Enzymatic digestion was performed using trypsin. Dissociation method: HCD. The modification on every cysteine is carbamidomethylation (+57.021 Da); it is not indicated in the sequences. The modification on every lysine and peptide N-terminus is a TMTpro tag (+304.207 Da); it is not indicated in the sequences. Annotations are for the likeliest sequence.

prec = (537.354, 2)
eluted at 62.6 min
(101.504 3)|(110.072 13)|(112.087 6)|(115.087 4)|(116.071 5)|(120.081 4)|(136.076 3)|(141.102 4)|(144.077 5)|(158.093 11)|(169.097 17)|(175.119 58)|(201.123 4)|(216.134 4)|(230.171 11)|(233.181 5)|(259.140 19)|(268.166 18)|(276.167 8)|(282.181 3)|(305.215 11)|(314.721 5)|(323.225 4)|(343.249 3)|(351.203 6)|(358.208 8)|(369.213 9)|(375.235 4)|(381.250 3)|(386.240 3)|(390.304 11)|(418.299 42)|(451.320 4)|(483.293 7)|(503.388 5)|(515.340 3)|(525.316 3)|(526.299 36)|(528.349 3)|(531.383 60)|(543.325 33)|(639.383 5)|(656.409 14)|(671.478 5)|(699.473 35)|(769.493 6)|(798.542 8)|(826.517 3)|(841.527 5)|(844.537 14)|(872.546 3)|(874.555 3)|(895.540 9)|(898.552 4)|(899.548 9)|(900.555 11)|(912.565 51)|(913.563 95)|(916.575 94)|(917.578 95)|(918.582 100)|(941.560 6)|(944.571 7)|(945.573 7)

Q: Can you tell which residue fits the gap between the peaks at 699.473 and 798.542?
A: Subtraction gives 99.069, which matches the residue mass of valine (V) (99.068).

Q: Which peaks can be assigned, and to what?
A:
531.383	b2
175.119	y1
418.299	b1
526.299	y5-NH3
699.473	b4
543.325	y5
259.140	y2-NH3
268.166	PAV internal
656.409	y6
158.093	y1-NH3
305.215	cleaved tag
390.304	a1
369.213	PAVT internal
798.542	b5
358.208	y3-NH3
276.167	y2
112.087	Imm-R-NH3
503.388	a2
671.478	a4
639.383	y6-NH3
375.235	y3
528.349	prec-H2O 2+
381.250	IPAV internal
282.181	IPA internal
525.316	y5-H2O

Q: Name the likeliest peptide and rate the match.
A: LIPAVTR 99%